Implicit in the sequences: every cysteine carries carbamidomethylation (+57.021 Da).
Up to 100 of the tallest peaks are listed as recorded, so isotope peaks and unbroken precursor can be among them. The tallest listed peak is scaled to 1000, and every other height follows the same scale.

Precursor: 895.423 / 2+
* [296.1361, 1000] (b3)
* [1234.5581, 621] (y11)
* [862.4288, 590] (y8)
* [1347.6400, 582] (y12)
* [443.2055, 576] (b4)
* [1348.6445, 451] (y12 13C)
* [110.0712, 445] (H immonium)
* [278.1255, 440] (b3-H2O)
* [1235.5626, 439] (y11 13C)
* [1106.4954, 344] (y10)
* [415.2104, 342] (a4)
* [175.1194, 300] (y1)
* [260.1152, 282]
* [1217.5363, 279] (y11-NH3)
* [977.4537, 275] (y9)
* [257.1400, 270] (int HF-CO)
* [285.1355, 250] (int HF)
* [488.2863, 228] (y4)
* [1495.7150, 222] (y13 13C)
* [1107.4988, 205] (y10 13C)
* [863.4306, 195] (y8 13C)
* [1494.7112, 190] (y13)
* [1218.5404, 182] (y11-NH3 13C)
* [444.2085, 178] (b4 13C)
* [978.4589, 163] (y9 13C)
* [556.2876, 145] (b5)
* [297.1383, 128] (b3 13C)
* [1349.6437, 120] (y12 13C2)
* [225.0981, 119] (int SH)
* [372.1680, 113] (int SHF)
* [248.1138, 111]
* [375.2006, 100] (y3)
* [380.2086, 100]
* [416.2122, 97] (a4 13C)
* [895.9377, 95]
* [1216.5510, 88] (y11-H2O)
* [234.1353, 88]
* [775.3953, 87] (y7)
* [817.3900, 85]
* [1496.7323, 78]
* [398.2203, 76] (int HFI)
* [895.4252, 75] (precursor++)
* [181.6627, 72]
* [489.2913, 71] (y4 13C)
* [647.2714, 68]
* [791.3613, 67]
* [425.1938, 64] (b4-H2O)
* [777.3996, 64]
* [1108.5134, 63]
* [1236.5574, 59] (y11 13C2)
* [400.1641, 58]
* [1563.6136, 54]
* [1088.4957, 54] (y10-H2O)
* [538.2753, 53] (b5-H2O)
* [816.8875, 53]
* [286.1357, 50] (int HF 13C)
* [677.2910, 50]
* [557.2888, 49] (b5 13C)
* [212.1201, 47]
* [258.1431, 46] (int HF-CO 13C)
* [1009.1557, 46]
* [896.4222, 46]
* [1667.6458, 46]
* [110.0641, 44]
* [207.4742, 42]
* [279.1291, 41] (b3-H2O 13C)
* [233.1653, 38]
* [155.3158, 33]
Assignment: ASHFIQEDSGTELAER (very high, 99%)
Calculated monoisotopic mass: 1788.8279 Da
Cleavages seen: 10 of 15
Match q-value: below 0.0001
Observed mass: 1788.831 Da

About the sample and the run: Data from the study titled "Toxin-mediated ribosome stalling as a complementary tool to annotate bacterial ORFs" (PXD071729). Sample source (organism): Mycobacterium tuberculosis H37Rv. Digested with trypsin. Which instrument? Orbitrap Eclipse.